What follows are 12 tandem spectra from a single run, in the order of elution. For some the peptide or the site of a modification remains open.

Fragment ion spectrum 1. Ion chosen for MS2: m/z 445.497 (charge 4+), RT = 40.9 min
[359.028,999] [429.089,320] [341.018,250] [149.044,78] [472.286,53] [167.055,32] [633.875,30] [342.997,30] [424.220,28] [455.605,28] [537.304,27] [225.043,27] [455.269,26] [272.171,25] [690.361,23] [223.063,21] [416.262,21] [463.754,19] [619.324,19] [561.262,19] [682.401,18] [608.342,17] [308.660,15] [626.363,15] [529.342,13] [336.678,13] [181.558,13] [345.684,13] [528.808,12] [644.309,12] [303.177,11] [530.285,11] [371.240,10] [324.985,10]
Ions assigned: 528.808 (y8++), 633.875 (y10++ +PI), 682.401 (y11++ +P), 455.269 (y11+++), 463.754 (y7-NH3++), 455.605 (y11+++ 13C)
Ranked matches:
* EATNPPIIQEEKPK[+57.0215]K | speculative
* EATNPPIIQEEK[+57.0215]PKK | speculative
* EATNPPIIQE[+57.0215]EKPKK | speculative
* EATNPPIIQEE[+57.0215]KPKK | speculative
The doubt is over which residue is modified.

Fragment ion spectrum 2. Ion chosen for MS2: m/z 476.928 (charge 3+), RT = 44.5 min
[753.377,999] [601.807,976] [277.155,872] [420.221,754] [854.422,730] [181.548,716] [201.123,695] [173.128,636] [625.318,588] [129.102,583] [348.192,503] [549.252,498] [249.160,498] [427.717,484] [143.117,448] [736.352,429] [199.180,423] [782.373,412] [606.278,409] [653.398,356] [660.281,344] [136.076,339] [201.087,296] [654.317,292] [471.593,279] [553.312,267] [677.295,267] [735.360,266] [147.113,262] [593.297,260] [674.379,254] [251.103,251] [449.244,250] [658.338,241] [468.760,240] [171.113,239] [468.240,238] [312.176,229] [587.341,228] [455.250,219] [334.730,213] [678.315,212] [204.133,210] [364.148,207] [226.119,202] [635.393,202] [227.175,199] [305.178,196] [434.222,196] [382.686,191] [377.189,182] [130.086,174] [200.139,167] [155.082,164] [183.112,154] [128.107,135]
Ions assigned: 147.113 (y1 +K), 305.178 (y3 +AS), 434.222 (y4 +E), 549.252 (y5 +D), 601.807 (y11++), 658.338 (y12++ +L), 227.175 (b2 +LL), 653.398 (b6), 129.102 (y1-H2O), 130.086 (y1-NH3), 660.281 (y6-NH3), 593.297 (y11-NH3++), 635.393 (b6-H2O), 199.180 (a2)
Ranked matches:
* LLK[+57.0215]GPSVQDEASK | fair

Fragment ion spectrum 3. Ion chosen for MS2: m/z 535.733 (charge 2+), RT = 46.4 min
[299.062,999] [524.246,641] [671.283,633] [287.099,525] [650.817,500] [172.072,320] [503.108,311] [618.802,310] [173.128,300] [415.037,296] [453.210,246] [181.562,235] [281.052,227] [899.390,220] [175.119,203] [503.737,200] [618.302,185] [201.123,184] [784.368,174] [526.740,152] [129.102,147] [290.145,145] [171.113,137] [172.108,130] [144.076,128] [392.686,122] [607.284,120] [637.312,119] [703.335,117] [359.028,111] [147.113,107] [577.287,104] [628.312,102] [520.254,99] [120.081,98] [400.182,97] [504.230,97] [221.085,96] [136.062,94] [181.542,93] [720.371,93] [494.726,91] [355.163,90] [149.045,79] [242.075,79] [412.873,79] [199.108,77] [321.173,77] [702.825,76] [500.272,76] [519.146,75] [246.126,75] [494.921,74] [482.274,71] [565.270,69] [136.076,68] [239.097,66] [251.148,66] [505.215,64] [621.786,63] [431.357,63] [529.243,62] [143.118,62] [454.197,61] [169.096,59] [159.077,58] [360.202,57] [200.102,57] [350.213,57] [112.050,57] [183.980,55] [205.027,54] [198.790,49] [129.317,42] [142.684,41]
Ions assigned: 175.119 (y1 +R), 290.145 (y2 +D), 453.210 (y3 +Y), 524.246 (y4 +A), 671.283 (y5 +M[+15.9949]), 784.368 (y6 +L), 392.686 (y6++), 899.390 (y7 +D), 172.072 (b2 +[+57.0215]-GG), 287.099 (b3 +D), 400.182 (b4 +L), 607.284 (y5-CH4SO), 720.371 (y6-CH4SO), 144.076 (a2), 136.076 (immonium Y)
Ranked matches:
* [+57.0215]-GGDLM[+15.9949]AYDR | fair

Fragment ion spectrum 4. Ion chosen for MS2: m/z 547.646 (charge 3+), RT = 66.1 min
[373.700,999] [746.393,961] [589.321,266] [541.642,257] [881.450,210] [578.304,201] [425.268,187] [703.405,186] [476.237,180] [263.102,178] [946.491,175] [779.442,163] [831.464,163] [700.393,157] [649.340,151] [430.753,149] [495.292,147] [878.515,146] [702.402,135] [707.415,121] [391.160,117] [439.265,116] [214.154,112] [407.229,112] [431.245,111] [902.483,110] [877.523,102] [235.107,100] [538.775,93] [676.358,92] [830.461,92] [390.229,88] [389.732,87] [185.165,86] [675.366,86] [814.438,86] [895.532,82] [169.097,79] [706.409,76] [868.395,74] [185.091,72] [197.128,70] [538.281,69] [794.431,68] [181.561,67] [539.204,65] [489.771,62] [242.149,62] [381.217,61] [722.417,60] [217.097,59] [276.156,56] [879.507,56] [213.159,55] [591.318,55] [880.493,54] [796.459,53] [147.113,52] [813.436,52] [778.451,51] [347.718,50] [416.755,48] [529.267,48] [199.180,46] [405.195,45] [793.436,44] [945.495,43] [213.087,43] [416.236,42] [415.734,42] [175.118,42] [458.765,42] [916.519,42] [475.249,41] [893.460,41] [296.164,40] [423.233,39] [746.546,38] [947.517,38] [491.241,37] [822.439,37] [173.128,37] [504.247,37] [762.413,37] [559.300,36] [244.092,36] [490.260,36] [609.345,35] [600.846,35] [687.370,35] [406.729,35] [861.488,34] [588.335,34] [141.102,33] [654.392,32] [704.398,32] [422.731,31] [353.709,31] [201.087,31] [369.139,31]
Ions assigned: 175.118 (y1 +R), 578.304 (y4 +FQQ), 649.340 (y5 +A), 746.393 (y6 +P), 373.700 (y6++), 423.233 (y7++ +V), 902.483 (y8 +G), 600.846 (y10++ +K[+57.0215]I), 700.393 (y12++ +AQ), 242.149 (b2 +QI), 796.459 (b7), 895.532 (b8 +V), 722.417 (b6-NH3), 778.451 (b7-H2O), 779.442 (b7-NH3), 389.732 (b7-H2O++), 877.523 (b8-H2O), 878.515 (b8-NH3), 439.265 (b8-H2O++), 214.154 (a2), 541.642 (prec-H2O+++), 141.102 (int(PA-CO)), 169.097 (int(PA)), 197.128 (int(VP))
Ranked matches:
* QIAQK[+57.0215]IGVPAFQQR | fair

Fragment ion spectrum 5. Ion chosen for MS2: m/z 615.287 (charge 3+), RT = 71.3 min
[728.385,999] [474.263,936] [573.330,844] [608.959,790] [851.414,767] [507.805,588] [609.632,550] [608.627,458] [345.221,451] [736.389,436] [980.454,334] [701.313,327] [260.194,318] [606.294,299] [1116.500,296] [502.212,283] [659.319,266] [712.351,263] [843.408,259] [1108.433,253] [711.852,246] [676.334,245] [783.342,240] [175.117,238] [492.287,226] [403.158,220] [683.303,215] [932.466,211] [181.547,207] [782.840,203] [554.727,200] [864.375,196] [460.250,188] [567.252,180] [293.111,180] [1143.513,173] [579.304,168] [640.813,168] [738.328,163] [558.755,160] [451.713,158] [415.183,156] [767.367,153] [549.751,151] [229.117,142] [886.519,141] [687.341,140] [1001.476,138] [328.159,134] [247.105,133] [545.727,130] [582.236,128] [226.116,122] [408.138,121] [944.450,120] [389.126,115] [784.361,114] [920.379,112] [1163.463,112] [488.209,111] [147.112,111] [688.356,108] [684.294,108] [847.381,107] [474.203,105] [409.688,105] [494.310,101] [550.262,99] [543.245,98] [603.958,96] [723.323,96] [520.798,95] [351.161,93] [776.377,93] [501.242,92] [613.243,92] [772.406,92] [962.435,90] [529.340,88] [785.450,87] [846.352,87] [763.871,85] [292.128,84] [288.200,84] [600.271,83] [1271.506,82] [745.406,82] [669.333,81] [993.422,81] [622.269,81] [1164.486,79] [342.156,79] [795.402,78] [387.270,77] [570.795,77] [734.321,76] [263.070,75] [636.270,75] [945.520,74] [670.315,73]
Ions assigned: 175.117 (y1 +R), 288.200 (y2 +L), 345.221 (y3 +G), 474.263 (y4 +E), 573.330 (y5 +V), 736.389 (y6 +Y), 851.414 (y7 +D), 980.454 (y8 +E), 1143.513 (y9 +Y), 415.183 (b3 +NKD[+57.0215]), 543.245 (b4 +Q), 600.271 (b5 +G), 701.313 (b6 +T), 351.161 (b6++), 864.375 (b7 +Y), 993.422 (b8 +E), 1108.433 (b9 +D), 554.727 (b9++), 1271.506 (b10 +Y), 636.270 (b10++), 962.435 (y8-H2O), 226.116 (b2-NH3), 292.128 (b5-NH3++), 683.303 (b6-H2O), 684.294 (b6-NH3), 342.156 (b6-H2O++), 846.352 (b7-H2O), 488.209 (b8-H2O++), 545.727 (b9-H2O++), 408.138 (int(YED))
Ranked matches:
* NKD[+57.0215]QGTYEDYVEGLR | tentative
* NK[+57.0215]DQGTYEDYVEGLR | speculative
* [+57.0215]-NKDQGTYEDYVEGLR | speculative
The doubt is over which residue is modified.

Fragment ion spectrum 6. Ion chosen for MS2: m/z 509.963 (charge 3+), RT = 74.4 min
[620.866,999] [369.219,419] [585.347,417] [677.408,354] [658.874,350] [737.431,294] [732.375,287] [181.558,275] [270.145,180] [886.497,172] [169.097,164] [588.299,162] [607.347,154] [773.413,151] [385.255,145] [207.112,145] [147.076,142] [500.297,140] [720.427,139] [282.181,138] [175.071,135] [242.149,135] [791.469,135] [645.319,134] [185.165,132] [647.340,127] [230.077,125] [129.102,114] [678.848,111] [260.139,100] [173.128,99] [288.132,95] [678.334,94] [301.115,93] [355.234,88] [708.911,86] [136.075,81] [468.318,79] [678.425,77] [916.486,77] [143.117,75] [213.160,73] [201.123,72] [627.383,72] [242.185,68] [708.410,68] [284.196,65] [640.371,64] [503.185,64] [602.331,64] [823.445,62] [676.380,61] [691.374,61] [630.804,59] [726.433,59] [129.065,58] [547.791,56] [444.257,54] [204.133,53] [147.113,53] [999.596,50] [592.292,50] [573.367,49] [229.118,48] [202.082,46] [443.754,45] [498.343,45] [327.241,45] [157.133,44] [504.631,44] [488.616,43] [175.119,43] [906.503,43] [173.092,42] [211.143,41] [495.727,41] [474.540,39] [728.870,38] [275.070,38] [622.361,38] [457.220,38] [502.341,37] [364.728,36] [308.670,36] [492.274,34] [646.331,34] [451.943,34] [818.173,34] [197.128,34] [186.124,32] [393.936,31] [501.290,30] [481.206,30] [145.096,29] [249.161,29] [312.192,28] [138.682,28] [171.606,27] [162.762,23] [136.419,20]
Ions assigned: 147.113 (y1 +K), 588.299 (y5), 773.413 (y6 +K[+57.0215]), 886.497 (y7 +L), 443.754 (y7++), 500.297 (y8++ +L), 585.347 (y10++ +GL), 620.866 (y11++ +A), 677.408 (y12++ +I), 451.943 (y12+++), 175.071 (b2 +SS), 129.102 (y1-H2O), 270.145 (b3-H2O), 147.076 (a2), 242.149 (int(IAG)), 284.196 (int(GLL)), 355.234 (int(IAGL))
Ranked matches:
* SSIAGLLLK[+57.0215]PTNEK | tentative
* SSIAGLLLKPTNE[+57.0215]K | speculative
* SSIAGLLLKPTNEK[+57.0215] | speculative
The doubt is over which residue is modified.

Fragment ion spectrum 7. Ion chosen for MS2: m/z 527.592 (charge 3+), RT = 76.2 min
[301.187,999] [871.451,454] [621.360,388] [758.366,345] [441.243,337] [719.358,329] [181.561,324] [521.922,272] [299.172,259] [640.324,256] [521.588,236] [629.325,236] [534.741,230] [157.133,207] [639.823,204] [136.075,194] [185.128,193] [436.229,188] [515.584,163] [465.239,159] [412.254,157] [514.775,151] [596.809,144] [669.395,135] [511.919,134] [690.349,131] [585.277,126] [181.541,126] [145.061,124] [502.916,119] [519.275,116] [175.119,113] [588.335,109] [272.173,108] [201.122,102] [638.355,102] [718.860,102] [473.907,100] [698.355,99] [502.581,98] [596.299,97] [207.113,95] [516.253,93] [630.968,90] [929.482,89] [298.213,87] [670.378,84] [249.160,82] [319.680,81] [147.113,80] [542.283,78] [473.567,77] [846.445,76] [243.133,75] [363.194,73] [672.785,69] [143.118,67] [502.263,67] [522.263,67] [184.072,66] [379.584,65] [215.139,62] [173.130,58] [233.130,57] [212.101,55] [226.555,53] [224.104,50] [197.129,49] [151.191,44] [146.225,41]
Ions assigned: 175.119 (y1 +R), 588.335 (y5), 363.194 (y6++ +H), 929.482 (y8 +GF), 465.239 (y8++), 514.775 (y9++ +V), 596.299 (y10++ +Y), 639.823 (y11++ +S), 690.349 (y12++ +T), 718.860 (y13++ +G), 145.061 (b2 +GS), 184.072 (b3-H2O), 521.588 (prec-H2O+++), 521.922 (prec-NH3+++), 136.075 (immonium Y), 640.324 (y11++ 13C)
Ranked matches:
* GSGTSYVGFHGGLWR | firm
Formula: C72H101N21O20
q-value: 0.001
Specificity: one end was not made by the enzyme
Order taken from the database: G1-S2, G8-F9, G11-W14

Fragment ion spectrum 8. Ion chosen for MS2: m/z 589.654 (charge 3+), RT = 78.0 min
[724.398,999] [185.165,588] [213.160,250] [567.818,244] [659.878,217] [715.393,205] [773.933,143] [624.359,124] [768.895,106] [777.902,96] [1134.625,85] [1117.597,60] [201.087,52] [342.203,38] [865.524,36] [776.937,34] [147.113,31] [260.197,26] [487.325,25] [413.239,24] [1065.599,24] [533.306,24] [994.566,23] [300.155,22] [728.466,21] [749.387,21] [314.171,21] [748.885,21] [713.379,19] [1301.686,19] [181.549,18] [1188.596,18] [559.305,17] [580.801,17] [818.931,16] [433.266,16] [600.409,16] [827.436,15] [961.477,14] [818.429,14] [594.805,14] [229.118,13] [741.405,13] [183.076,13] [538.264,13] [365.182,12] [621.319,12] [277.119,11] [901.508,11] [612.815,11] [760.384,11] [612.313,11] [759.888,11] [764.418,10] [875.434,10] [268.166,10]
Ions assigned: no assignments
Ranked matches: no peptide assigned

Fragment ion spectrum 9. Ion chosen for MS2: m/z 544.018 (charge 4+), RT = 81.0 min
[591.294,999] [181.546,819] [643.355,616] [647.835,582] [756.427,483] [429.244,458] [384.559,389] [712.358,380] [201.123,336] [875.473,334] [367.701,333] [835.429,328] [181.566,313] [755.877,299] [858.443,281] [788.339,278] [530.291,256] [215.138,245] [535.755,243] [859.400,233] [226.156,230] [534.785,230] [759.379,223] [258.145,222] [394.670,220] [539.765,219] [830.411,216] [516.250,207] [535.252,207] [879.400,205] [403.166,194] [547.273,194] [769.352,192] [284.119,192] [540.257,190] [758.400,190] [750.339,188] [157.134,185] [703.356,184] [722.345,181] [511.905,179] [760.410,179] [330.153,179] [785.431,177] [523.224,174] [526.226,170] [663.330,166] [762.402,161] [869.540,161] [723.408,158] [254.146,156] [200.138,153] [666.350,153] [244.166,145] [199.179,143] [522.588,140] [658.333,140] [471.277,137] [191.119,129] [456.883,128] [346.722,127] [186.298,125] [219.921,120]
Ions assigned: 591.294 (y9++), 647.835 (y10++ +L), 712.358 (y11++ +E), 755.877 (y12++ +S), 403.166 (b3 +C[+57.0215]LE), 516.250 (b4 +L), 879.400 (b7 +FSE), 703.356 (y11-H2O++), 859.400 (b14-H2O++), 539.765 (prec-NH3++++), 535.252 (int(ENYK))
Ranked matches:
* C[+57.0215]LELFSELAEDK[+57.0215]ENYKK | speculative
* C[+57.0215]LELFSELAEDKENYK[+57.0215]K | speculative
* C[+57.0215]LELFSELAEDKE[+57.0215]NYKK | speculative
* C[+57.0215]LELFSELAE[+57.0215]DKENYKK | speculative
The doubt is over which residue is modified.

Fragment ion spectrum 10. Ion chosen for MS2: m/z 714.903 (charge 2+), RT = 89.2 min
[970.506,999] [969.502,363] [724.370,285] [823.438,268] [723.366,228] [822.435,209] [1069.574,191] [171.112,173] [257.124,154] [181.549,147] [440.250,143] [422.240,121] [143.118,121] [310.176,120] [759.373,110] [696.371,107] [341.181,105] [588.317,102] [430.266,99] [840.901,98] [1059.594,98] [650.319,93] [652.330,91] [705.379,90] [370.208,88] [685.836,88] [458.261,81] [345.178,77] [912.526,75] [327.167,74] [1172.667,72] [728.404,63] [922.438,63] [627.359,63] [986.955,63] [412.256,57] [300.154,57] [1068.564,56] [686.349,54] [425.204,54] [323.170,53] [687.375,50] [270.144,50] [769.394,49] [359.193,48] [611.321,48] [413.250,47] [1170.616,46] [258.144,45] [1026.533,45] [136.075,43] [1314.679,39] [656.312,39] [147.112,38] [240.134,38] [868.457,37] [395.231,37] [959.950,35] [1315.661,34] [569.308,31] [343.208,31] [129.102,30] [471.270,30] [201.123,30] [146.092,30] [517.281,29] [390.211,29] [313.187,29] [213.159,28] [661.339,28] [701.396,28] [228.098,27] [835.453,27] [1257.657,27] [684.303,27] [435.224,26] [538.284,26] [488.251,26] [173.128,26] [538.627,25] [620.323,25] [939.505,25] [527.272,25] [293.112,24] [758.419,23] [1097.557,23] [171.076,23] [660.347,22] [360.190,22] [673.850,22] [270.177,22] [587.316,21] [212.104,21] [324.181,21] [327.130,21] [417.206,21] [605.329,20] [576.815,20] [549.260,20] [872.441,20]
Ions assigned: 343.208 (y3 +PAR), 471.270 (y4 +Q), 627.359 (y6 +GV), 728.404 (y7 +T), 912.526 (y9 +AL), 1059.594 (y10 +F), 1172.667 (y11 +L), 257.124 (b2 +[+57.0215]-AQ), 370.208 (b3 +L), 517.281 (b4 +F), 588.317 (b5 +A), 701.396 (b6 +L), 1069.574 (b10-NH3)
Ranked matches:
* [+57.0215]-AQLFALTGVQPAR | tentative

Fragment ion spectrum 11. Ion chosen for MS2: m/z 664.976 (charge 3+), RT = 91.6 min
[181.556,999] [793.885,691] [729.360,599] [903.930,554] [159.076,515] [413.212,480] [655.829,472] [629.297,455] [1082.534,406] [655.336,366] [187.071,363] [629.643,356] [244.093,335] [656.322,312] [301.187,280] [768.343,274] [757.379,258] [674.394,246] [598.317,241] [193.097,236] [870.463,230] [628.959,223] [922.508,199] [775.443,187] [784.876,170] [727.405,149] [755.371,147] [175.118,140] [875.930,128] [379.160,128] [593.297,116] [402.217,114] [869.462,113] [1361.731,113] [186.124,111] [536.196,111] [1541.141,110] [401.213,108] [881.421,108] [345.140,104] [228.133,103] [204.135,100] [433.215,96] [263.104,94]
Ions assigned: 175.118 (y1 +R), 674.394 (y5), 775.443 (y6 +T), 922.508 (y7 +F), 1082.534 (y8 +C[+57.0215]), 598.317 (y9++ +I), 655.829 (y10++ +D), 729.360 (y11++ +F), 793.885 (y12++ +E), 903.930 (y14++ +GY), 187.071 (b2 +DA), 244.093 (b3 +G), 536.196 (b5 +YE), 784.876 (y12-H2O++), 159.076 (a2), 228.133 (int(VQ)), 263.104 (int(FD))
Ranked matches:
* DAGYEFDIC[+57.0215]FTSVQK[+57.0215]R | fair

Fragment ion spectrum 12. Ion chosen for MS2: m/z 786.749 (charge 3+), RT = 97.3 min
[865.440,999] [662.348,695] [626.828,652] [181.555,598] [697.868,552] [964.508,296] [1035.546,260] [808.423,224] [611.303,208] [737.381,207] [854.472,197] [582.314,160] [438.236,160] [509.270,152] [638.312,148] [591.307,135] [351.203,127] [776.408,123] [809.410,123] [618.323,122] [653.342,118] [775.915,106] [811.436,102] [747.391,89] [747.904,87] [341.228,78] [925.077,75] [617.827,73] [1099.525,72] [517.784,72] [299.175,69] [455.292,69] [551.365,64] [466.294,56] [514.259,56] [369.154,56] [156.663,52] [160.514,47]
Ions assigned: no assignments
Ranked matches: no reliable match

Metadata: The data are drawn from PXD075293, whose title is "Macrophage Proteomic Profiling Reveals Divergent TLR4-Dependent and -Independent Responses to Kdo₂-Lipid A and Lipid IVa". This sample is of Mus musculus origin. The sample: strain: immortalized bone-marrow-derived macrophages (iBMDM); material: cells; genotype: wild type; treatment: Pam3CSK4 priming then transfected Kdo2-lipid A (double stimulation); time: 6 h priming then 24 h transfection. Digestion protease: trypsin. Spectra were acquired by HCD fragmentation; the instrument was LTQ Orbitrap Elite.